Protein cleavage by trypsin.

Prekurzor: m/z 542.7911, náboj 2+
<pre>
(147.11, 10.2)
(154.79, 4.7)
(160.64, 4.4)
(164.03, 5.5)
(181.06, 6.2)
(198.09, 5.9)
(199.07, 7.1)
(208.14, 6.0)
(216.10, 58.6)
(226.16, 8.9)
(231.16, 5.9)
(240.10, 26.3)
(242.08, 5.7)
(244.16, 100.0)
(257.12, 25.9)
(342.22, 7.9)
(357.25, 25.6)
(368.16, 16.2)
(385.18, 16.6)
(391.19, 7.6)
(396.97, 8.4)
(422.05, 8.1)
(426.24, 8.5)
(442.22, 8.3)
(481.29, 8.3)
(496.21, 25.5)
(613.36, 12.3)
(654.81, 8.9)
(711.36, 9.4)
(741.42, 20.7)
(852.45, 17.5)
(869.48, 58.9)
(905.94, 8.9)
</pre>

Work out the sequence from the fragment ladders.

Charge 2+ and m/z 542.7911 put the neutral mass of the precursor at 1083.568 Da.

y ions: C-terminus first, starting mass water plus a proton (19.018):
y1 147.11: +128.09 = K
y2 244.16: +97.05 = P
y3 357.25: +113.09 = L/I
y5 613.36: +256.11 = a mass that would fit Q + Q
y6 741.42: +128.06 = Q
y7 869.48: +128.06 = Q
From the last y ion to the whole peptide (MH+): 215.09 = possibly N + T, or Q + S (order not shown)

That gives <215.09>QQ<256.11>LPK; these steps do not settle the rest. L is written for L/I.

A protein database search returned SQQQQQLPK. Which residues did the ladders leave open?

SQ accounts for the 215.09 gap (calc. 215.091).
QQ accounts for the 256.11 gap (calc. 256.117).
Calculated mass 1083.567 Da; observed 1083.568 Da.

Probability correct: 99%
Ions assigned:
147.11	y1
198.09	b2-H2O
199.07	b2-NH3
216.10	b2
226.16	y2-H2O
244.16	y2
257.12	internal-QQ
357.25	y3
385.18	internal-QQQ
613.36	y5
741.42	y6
852.45	y7-NH3
869.48	y7